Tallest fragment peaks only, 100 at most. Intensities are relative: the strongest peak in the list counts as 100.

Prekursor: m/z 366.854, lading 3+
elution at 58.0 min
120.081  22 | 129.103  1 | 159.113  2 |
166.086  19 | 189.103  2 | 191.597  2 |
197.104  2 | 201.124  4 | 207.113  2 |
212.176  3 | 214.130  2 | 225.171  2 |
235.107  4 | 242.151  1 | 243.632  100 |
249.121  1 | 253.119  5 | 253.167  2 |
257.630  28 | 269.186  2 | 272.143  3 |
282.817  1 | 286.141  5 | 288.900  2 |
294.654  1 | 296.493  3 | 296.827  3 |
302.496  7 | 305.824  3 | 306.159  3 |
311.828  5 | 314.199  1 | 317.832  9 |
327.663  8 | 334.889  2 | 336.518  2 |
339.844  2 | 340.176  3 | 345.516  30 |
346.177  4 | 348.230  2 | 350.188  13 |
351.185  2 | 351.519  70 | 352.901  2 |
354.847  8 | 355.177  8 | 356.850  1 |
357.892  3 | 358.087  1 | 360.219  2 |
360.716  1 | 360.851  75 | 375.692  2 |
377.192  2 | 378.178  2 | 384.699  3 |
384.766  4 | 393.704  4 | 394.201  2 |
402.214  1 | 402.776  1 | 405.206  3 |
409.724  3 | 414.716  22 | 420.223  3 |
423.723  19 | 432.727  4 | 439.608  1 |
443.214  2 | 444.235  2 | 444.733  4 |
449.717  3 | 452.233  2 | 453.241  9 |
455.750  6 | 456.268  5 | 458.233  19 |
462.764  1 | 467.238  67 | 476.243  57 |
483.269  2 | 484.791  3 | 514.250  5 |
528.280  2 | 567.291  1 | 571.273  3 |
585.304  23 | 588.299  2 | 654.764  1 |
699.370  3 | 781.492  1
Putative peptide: GRYHGKFSF (confidence 0.99)
Molecular formula: C52H71N15O12; Theoretical neutral mass: 1097.5407 Da; Share of listed intensity explained: 44%; Organism: Homo sapiens; Neutral mass: 1097.540 Da
Ion assignments: 120.08 immonium F; 166.09 y1; 189.10 b3^2; 197.10 b2-17; 214.13 b2; 235.11 y2-18; 253.12 y2; 257.63 b4^2; 286.14 b5^2; 350.19 b6^2; 360.85 precursor-18^3; 377.19 b3; 414.72 b7-18^2; 420.22 internal-GKFS; 423.72 b7^2; 443.21 y7^2; 458.23 b8-18^2; 467.24 b8^2; 514.25 b4; 528.28 y4; 567.29 y5-18; 571.27 b5; 585.30 y5; 699.37 b6

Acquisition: Organism: Homo sapiens. Recorded for this sample: material: peripheral blood mononuclear cells; clinical group: acute myeloid leukemia; extract: HLA-bound peptides (immunoprecipitation). Take into account that no protease digestion was applied to these peptides. How were the ions fragmented? By CID.